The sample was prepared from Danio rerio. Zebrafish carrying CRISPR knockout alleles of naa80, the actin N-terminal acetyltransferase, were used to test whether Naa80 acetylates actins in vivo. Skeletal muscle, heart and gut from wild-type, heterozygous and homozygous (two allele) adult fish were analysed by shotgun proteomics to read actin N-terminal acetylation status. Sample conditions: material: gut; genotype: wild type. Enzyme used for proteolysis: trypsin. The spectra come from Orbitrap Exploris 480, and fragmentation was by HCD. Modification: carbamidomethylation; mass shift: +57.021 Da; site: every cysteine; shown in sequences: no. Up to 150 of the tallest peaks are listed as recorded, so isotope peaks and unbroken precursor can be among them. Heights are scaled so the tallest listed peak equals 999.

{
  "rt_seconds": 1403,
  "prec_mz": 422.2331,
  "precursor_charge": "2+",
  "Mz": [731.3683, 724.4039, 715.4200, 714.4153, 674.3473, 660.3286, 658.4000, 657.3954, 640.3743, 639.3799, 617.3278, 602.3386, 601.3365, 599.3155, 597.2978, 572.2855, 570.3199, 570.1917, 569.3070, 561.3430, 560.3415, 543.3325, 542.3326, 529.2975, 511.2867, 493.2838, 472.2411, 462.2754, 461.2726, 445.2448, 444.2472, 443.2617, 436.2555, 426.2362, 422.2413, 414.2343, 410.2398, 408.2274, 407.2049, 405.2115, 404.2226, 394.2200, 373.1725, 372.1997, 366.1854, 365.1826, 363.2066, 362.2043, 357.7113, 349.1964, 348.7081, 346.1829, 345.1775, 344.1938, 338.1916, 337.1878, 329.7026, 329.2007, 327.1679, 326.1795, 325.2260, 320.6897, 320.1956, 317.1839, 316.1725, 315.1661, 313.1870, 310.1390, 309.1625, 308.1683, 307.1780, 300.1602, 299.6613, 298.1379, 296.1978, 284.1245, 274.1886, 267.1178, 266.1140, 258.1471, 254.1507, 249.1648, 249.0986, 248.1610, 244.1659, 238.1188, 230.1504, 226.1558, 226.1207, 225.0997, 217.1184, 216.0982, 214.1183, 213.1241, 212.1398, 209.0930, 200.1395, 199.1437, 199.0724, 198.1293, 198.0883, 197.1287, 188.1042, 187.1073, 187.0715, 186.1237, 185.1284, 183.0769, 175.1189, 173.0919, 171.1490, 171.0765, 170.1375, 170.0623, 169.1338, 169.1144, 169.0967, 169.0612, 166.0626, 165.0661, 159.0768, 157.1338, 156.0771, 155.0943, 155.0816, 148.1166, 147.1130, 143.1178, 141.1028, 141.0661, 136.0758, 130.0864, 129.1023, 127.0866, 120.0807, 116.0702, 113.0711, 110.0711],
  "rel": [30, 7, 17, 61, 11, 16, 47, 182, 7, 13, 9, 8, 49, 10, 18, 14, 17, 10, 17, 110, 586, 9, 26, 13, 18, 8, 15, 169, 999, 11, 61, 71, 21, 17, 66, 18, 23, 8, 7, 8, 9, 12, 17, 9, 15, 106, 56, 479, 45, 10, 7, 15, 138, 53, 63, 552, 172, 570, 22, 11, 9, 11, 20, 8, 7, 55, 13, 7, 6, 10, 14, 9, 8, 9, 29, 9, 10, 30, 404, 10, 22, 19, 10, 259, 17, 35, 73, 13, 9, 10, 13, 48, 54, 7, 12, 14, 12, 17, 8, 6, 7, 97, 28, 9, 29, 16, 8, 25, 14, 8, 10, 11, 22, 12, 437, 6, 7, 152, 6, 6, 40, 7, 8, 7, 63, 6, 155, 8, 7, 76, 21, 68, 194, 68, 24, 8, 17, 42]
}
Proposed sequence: EGPVVNTK
P(correct): 99%
PTMs: none
Formula: C36H62N10O13
Mass error: +2.2 ppm
Bonds covered: 7 of 7
Residues whose order the peaks leave open: none
Annotation: [(147.1130, "y_1 +K"), (248.1610, "y_2 +T"), (362.2043, "y_3 +N"), (461.2726, "y_4 +V"), (560.3415, "y_5 +V"), (657.3954, "y_6 +P"), (329.2007, "y_6(2+)"), (714.4153, "y_7 +G"), (357.7113, "y_7(2+)"), (187.0715, "b_2 +EG"), (284.1245, "b_3 +P"), (129.1023, "y_1-H2O"), (130.0864, "y_1-NH3"), (230.1504, "y_2-H2O"), (344.1938, "y_3-H2O"), (345.1775, "y_3-NH3"), (443.2617, "y_4-H2O"), (444.2472, "y_4-NH3"), (542.3326, "y_5-H2O"), (639.3799, "y_6-H2O"), (320.1956, "y_6-H2O(2+)"), (320.6897, "y_6-NH3(2+)"), (348.7081, "y_7-H2O(2+)"), (349.1964, "y_7-NH3(2+)"), (169.0612, "b_2-H2O"), (266.1140, "b_3-H2O"), (365.1826, "b_4-H2O"), (159.0768, "a_2"), (127.0866, "GP-CO internal"), (155.0816, "GP internal"), (169.1338, "PV-CO internal"), (171.1490, "VV-CO internal"), (186.1237, "VN-CO internal"), (188.1042, "NT-CO internal"), (197.1287, "PV internal"), (198.0883, "NT-H2O internal"), (199.1437, "VV internal"), (214.1183, "VN internal"), (216.0982, "NT internal"), (254.1507, "GPV internal"), (296.1978, "PVV internal"), (313.1870, "VVN internal"), (315.1661, "VNT internal"), (410.2398, "PVVN internal"), (414.2343, "VVNT internal"), (511.2867, "PVVNT internal"), (148.1166, "y_1 isotope"), (170.1375, "PV-CO internal isotope"), (249.1648, "y_2 isotope"), (267.1178, "b_3-H2O isotope"), (316.1725, "VNT internal isotope"), (329.7026, "y_6(2+) isotope"), (346.1829, "y_3-NH3 isotope"), (363.2066, "y_3 isotope"), (366.1854, "b_4-H2O isotope"), (462.2754, "y_4 isotope"), (543.3325, "y_5-H2O isotope"), (561.3430, "y_5 isotope"), (658.4000, "y_6 isotope"), (715.4200, "y_7 isotope")]